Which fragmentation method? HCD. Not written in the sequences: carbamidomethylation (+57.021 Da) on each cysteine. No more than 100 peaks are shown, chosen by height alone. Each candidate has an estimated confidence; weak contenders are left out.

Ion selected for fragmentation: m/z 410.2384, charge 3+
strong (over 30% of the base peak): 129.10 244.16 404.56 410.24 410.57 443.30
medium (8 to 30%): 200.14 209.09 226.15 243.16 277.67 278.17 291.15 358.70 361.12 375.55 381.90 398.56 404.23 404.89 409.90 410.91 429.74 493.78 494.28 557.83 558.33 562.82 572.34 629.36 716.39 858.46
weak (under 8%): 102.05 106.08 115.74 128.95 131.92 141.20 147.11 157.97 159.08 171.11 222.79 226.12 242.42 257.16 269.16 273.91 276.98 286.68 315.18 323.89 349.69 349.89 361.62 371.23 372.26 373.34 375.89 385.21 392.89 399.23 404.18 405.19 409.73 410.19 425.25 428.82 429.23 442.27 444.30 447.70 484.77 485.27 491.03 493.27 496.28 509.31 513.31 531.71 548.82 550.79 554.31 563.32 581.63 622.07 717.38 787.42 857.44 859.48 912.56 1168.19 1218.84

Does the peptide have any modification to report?
No, there is none to report.

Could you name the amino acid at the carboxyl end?
K (lysine).

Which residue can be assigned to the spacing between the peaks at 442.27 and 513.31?
A gap of 71.04 fits alanine (A), residue mass 71.04.

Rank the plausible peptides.
NKKAASGEAKPK [very strong]

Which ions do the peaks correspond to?
129.10 y1-H2O, 410.24 prec^3, 244.16 y2, 410.57 prec^3 M+1, 404.56 prec-NH3^3, 443.30 y4, 629.36 y6, 404.23 prec-H2O^3, 493.78 y10^2, 404.89 prec-NH3^3 M+1, 358.70 y7^2, 716.39 y7, 557.83 y11^2, 410.91 prec^3 M+2, 226.15 y2-H2O, 494.28 y10^2 M+1, 572.34 y5, 558.33 y11^2 M+1, 200.14 internal-KA, 277.67 y5-H2O^2, 429.74 y9^2, 858.46 y9, 226.12 b2-NH3, 147.11 y1, 513.31 b5, 315.18 y6^2, 102.05 immonium E, 485.27 y10-NH3^2, 787.42 y8, 496.28 b5-NH3, 257.16 b5^2, 372.26 y3, 548.82 y11-H2O^2, 484.77 y10-H2O^2, 493.27 b10^2, 159.08 internal-AS, 349.69 y7-H2O^2, 442.27 b4, 857.44 b9, 286.68 y5^2, 444.30 y4 M+1, 425.25 b4-NH3, 385.21 y8-H2O^2, 429.23 b9^2

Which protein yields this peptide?
Histone H1.4 (H1-4, P10412), residues 108 to 119 (not unique: other genes encoding it, 2).

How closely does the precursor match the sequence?
The theoretical m/z is 410.2385, which gives an error of -0.1 ppm.

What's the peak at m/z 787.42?
What appears at m/z 787.42 is y8, namely the last 8 residues (ASGEAKPK), charge 1+.

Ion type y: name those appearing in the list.
y1, y2, y3, y4, y5, y6, y7, y8, y9, y10 and y11.